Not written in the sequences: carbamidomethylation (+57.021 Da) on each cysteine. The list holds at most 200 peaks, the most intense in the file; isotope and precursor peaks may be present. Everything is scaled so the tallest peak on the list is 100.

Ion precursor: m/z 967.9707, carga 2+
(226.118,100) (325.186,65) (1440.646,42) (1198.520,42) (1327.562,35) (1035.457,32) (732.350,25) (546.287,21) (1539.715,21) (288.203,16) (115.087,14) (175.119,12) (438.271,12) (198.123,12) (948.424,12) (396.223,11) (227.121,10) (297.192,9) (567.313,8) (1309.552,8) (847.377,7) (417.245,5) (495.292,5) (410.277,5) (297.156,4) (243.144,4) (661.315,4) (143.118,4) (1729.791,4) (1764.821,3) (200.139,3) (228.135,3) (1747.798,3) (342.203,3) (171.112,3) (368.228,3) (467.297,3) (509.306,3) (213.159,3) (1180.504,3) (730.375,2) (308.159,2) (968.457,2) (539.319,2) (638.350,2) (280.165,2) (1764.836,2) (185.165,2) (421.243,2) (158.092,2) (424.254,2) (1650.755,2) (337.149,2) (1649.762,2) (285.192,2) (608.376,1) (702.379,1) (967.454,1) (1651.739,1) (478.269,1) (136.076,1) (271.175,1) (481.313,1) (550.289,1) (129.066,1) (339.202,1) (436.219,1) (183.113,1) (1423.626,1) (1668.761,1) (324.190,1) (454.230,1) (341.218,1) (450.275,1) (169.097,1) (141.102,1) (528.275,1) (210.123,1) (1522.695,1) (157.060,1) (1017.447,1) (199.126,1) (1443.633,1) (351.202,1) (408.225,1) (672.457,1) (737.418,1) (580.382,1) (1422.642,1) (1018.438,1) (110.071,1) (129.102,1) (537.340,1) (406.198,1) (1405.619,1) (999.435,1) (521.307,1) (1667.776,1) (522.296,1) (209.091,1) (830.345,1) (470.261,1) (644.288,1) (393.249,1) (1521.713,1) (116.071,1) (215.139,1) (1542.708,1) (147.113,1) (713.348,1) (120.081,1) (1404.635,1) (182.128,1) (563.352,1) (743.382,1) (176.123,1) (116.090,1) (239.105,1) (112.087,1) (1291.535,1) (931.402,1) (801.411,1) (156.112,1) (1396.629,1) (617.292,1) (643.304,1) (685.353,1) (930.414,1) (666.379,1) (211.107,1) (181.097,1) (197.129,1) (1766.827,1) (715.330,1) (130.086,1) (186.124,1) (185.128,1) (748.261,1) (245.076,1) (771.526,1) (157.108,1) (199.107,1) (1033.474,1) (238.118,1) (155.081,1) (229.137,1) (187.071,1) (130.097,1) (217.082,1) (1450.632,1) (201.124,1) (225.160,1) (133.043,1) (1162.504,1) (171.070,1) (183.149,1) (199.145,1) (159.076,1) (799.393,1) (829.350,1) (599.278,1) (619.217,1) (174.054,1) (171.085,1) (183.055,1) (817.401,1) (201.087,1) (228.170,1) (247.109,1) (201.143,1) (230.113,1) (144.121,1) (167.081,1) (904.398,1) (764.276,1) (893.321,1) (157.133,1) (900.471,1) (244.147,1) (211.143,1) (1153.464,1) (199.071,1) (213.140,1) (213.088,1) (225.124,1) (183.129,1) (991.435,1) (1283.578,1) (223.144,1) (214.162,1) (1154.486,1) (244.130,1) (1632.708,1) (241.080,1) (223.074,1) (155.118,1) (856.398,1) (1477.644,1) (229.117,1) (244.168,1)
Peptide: VAPQVLEYSTDADEELR
Confidence in the match: 0.99
PTMs: none | Molecular formula: C83H131N21O32 | Calculated monoisotopic mass: 1933.9269 Da | Mass error: -0.0 ppm | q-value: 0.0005 | Observed mass: 1933.927 Da | Order taken from the database: V1-A2
Fragment matches:
mz,ion
112.087,R-NH3 immonium
136.076,Y immonium
141.102,int. AP-CO
143.118,a2
144.121,a2 iso1
157.108,y1-H2O
158.092,y1-NH3
159.076,int. DA-CO
169.097,int. AP
171.112,b2
175.119,y1
176.123,y1 iso1
185.165,int. VL-CO
187.071,int. DA
198.123,int. PQ-CO
199.071,int. TD-H2O
199.126,int. PQ-CO iso1
200.139,int. QV-CO
201.143,int. QV-CO iso1
213.159,int. VL
214.162,int. VL iso1
217.082,int. TD
226.118,int. PQ
227.121,int. PQ iso1
228.135,int. QV
229.137,int. QV iso1
245.076,int. DE
271.175,y2-NH3
288.203,y2
297.156,int. APQ
324.190,int. VLE-H2O
325.186,int. PQV
341.218,int. QVL
342.203,int. VLE
368.228,a4
396.223,b4
406.198,int. LEY
417.245,y3
438.271,int. PQVL
467.297,a5
470.261,int. QVLE
478.269,b5-NH3
495.292,b5
528.275,y4-H2O
546.287,y4
567.313,int. PQVLE
580.382,a6
608.376,b6
643.304,y5-H2O
644.288,y5-NH3
661.315,y5
715.330,y6-NH3
730.375,int. PQVLEY
732.350,y6
737.418,b7
830.345,y7-NH3
847.377,y7
930.414,y8-H2O
931.402,y8-NH3
948.424,y8
1017.447,y9-H2O
1035.457,y9
1180.504,y10-H2O
1198.520,y10
1309.552,y11-H2O
1327.562,y11
1422.642,y12-H2O
1423.626,y12-NH3
1440.646,y12
1521.713,y13-H2O
1522.695,y13-NH3
1539.715,y13
1649.762,y14-H2O
1650.755,y14-H2O iso1
1667.776,y14
1747.798,y15-NH3
1764.836,y15

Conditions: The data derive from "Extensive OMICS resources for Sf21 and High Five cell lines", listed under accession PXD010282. The study's record names Spodoptera frugiperda and Trichoplusia ni. Recorded for this sample: strain: Sf21; material: cells; extract: tryptic peptides, high pH reversed-phase prefractionated; method: MaxQuant Andromeda peak list, HCD FTMS. Cleaved with trypsin. Note that fragments of known charge are reported as if singly charged.